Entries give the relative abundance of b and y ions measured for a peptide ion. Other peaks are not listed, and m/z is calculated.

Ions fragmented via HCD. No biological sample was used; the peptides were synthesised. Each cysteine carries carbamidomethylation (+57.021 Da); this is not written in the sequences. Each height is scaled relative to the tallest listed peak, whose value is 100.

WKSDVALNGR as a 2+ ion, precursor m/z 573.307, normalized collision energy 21
232.140 : 2% "y2"
315.182 : 37% "b2"
346.183 : 4% "y3"
402.214 : 4% "b3"
459.267 : 5% "y4"
480.267 : 15% "y9^2"
517.241 : 5% "b4"
530.305 : 15% "y5"
616.309 : 7% "b5"
629.373 : 9% "y6"
687.346 : 3% "b6"
744.400 : 8% "y7"
800.430 : 1% "b7"
831.432 : 100% "y8"
959.527 : 3% "y9"

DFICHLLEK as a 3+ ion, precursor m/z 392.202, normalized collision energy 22
147.113 : 9% "y1"
263.103 : 22% "b2"
389.239 : 5% "y3"
400.210 : 59% "y6^2"
456.752 : 100% "y7^2"
502.324 : 4% "y4"
530.286 : 5% "y8^2"
639.382 : 12% "y5"
799.413 : 9% "y6"

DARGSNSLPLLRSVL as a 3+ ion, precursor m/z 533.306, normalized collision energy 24
132.102 : 5% "y1"
231.170 : 1% "y2"
301.138 : 1% "b6^2"
344.654 : 13% "b7^2"
399.266 : 83% "y7^2"
401.196 : 10% "b8^2"
449.723 : 3% "b9^2"
455.808 : 2% "y8^2"
474.303 : 2% "y4"
506.265 : 1% "b10^2"
587.388 : 7% "y5"
601.269 : 2% "b6"
640.857 : 1% "b12^2"
684.373 : 3% "b13^2"
688.301 : 52% "b7"
700.472 : 6% "y6"
733.907 : 12% "b14^2"
797.524 : 100% "y7"
801.385 : 36% "b8"

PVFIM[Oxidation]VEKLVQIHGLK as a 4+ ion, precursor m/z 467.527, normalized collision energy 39
147.113 : 59% "y1"
197.128 : 82% "b2"
227.642 : 11% "y4^2"
260.197 : 13% "y2"
317.218 : 75% "y3"
344.197 : 68% "b3"
397.748 : 4% "y7^2"
454.277 : 100% "y4"
457.281 : 41% "b4"
518.337 : 14% "y9^2"
537.307 : 5% "b9^2"
567.361 : 42% "y5"
582.859 : 9% "y10^2"
604.316 : 17% "b5"
632.393 : 7% "y11^2"
695.420 : 37% "y6"
703.385 : 7% "b6"
705.911 : 17% "y12^2"
762.453 : 9% "y13^2"
794.488 : 60% "y7"
832.427 : 7% "b7"
907.572 : 44% "y8"
960.522 : 5% "b8"
1035.667 : 27% "y9"
1164.710 : 17% "y10"
1263.778 : 10% "y11"

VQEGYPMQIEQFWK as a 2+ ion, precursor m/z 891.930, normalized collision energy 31
147.113 : 6% "y1"
228.134 : 65% "b2"
333.192 : 14% "y2"
414.198 : 10% "b4"
480.261 : 11% "y3"
577.262 : 6% "b5"
603.802 : 11% "y9^2"
608.319 : 14% "y4"
737.362 : 21% "y5"
850.446 : 14% "y6"
978.504 : 12% "y7"
1109.545 : 8% "y8"
1206.598 : 100% "y9"
1369.661 : 7% "y10"
1426.682 : 8% "y11"
1555.725 : 13% "y12"

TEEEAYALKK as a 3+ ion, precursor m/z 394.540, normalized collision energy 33
147.113 : 56% "y1"
194.650 : 3% "y3^2"
230.168 : 6% "y4^2"
231.098 : 100% "b2"
275.208 : 78% "y2"
311.700 : 14% "y5^2"
347.218 : 12% "y6^2"
360.140 : 17% "b3"
388.292 : 53% "y3"
411.740 : 3% "y7^2"
459.329 : 99% "y4"
476.261 : 2% "y8^2"
489.183 : 13% "b4"
560.220 : 7% "b5"
622.392 : 56% "y5"
693.429 : 47% "y6"
822.472 : 17% "y7"
951.515 : 2% "y8"

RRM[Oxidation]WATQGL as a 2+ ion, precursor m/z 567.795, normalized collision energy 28
132.102 : 34% "y1"
189.123 : 100% "y2"
313.210 : 45% "b2"
317.182 : 87% "y3"
359.184 : 40% "b5^2"
409.708 : 37% "b6^2"
418.230 : 65% "y4"
460.245 : 31% "b3"
473.737 : 88% "b7^2"
502.248 : 90% "b8^2"
675.346 : 48% "y6"

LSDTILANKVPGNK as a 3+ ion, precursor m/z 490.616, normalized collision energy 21
131.081 : 1% "y2^2"
147.113 : 2% "y1"
201.123 : 26% "b2"
208.119 : 1% "y4^2"
316.150 : 3% "b3"
414.240 : 3% "y8^2"
415.230 : 21% "y4"
417.198 : 3% "b4"
470.782 : 7% "y9^2"
478.774 : 2% "b9^2"
514.298 : 5% "y5"
527.324 : 8% "y10^2"
528.308 : 2% "b10^2"
530.282 : 4% "b5"
577.848 : 12% "y11^2"
635.362 : 89% "y12^2"
678.878 : 100% "y13^2"
827.473 : 2% "y8"

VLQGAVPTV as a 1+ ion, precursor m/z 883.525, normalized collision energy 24
213.160 : 1% "b2"
219.134 : 1% "y2"
316.187 : 14% "y3"
341.218 : 7% "b3"
398.240 : 1% "b4"
415.255 : 8% "y4"
469.277 : 28% "b5"
486.292 : 1% "y5"
543.314 : 1% "y6"
568.345 : 100% "b6"
665.398 : 2% "b7"
671.372 : 3% "y7"
766.446 : 2% "b8"
784.456 : 1% "y8"

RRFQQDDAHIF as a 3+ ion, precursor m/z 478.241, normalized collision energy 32
166.086 : 7% "y1"
279.170 : 5% "y2"
358.701 : 1% "b5^2"
416.215 : 13% "b6^2"
460.278 : 1% "b3"
473.728 : 100% "b7^2"
487.266 : 2% "y4"
509.247 : 69% "b8^2"
577.776 : 62% "b9^2"
831.422 : 1% "b6"
946.449 : 2% "b7"
1017.486 : 3% "b8"